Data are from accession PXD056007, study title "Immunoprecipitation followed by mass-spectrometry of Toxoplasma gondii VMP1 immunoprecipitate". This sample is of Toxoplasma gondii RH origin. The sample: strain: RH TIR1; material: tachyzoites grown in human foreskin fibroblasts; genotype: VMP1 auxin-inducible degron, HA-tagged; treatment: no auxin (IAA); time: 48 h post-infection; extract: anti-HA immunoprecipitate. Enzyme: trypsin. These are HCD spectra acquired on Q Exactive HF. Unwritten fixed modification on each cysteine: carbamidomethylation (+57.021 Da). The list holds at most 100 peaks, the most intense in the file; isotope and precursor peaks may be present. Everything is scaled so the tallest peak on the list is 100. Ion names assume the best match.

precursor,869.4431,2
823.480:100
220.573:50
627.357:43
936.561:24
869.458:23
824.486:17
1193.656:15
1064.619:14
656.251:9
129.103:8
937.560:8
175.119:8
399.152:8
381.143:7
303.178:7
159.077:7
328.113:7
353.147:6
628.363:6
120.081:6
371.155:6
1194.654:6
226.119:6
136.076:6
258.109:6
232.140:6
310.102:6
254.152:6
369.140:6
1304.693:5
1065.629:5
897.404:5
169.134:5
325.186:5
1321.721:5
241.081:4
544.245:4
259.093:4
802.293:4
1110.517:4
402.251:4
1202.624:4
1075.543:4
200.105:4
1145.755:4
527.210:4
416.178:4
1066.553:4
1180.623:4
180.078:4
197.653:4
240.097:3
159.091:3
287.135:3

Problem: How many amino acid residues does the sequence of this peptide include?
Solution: The peptide is 16 residues long.

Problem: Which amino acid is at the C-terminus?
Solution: Arginine [R].

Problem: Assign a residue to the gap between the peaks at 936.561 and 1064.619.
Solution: A gap of 128.058 fits glutamine (Q), residue mass 128.059.

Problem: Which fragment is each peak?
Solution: 175.12 = y1 +R, 232.14 = y2 +G, 303.18 = y3 +A, 627.36 = y6 +PQV, 823.48 = y8 +PV, 936.56 = y9 +L, 1064.62 = y10 +Q, 1193.66 = y11 +E, 1321.72 = y12 +Q, 259.09 = b2 +EE, 1304.69 = y12-NH3, 241.08 = b2-H2O, 328.11 = b3-H2O, 399.15 = b4-H2O, 527.21 = b5-H2O, 656.25 = b6-H2O, 159.08 = int SA, 226.12 = int PQ, 240.10 = int QE-H2O, 258.11 = int QE, 287.14 = int SAQ, 325.19 = int VPQ, 416.18 = int ESAQ, 628.36 = y6 iso1, 824.49 = y8 iso1, 937.56 = y9 iso1, 1065.63 = y10 iso1, 1194.65 = y11 iso1

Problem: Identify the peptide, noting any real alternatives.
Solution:
#1 EESAQEQLPVPQVAGR: near certain

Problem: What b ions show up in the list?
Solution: b2.

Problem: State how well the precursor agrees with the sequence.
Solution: The expected m/z is 869.4419, making the error +1.3 ppm.